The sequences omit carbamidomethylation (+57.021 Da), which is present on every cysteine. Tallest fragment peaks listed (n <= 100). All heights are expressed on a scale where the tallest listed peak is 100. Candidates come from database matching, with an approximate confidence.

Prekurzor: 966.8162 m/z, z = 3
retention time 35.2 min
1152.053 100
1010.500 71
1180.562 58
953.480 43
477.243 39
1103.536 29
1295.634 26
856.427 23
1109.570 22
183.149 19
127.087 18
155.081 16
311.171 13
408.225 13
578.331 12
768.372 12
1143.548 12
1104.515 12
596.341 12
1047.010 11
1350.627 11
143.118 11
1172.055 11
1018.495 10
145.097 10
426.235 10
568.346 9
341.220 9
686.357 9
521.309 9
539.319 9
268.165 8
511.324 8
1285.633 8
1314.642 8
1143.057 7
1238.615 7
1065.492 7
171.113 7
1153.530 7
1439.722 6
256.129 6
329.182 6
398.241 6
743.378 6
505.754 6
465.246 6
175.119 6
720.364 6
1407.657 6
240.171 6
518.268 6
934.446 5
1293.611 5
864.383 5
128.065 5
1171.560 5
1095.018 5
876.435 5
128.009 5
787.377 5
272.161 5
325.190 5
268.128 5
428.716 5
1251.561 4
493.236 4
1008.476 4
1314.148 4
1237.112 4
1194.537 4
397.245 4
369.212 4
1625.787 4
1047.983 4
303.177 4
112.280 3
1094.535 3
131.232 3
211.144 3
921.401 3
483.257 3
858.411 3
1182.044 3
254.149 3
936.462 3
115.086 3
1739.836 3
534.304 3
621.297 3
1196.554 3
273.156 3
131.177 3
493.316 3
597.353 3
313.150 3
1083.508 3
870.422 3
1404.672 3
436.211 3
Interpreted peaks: -
Possible identities: none found
Observed mass: 2897.427 Da

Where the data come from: Organism of origin: Homo sapiens. Experimental condition: material: intervertebral disc; clinical group: degenerative disc disease. Proteolysis: trypsin. Tandem mass spectra were obtained on Q Exactive HF by means of HCD fragmentation.